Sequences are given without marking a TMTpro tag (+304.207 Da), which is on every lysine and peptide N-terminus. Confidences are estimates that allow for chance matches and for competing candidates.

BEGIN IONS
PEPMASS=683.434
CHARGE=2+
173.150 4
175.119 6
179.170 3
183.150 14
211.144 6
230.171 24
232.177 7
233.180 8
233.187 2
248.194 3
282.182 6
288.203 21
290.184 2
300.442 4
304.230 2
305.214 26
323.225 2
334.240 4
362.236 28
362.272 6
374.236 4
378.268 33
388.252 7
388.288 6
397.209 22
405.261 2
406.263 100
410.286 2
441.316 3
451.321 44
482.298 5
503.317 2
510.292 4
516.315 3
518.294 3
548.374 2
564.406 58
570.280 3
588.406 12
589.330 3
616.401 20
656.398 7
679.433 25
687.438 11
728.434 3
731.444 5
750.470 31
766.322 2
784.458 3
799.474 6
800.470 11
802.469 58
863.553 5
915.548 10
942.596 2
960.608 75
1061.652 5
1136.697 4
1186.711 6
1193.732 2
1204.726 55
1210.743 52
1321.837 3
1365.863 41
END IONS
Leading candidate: TPIADLK, confident, 99%
Elemental formula: C50[13C]14H110N10[15N]4O17 | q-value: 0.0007 | From protein: Titin (TTN, Q8WZ42) | Protein's organism: Homo sapiens | Order not fixed by the main ion series: none
Fragment annotation:
183.150: internal PI-CO
211.144: internal PI
282.182: internal PIA
305.214: tag ion
378.268: a1
397.209: internal PIAD
406.263: b1
451.321: y1
503.317: b2
510.292: internal PIADL
564.406: y2
588.406: a3
616.401: b3
679.433: y3
687.438: b4
750.470: y4
784.458: b5-H2O
802.469: b5
863.553: y5
915.548: b6
942.596: y6-H2O
960.608: y6
1365.863: precursor

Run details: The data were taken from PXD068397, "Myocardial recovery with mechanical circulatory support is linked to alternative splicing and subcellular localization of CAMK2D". The sample was prepared from Homo sapiens. Proteins were digested with trypsin. Run on Q Exactive HF-X. Fragment peaks have been charge-reduced to 1+ wherever their charge could be determined.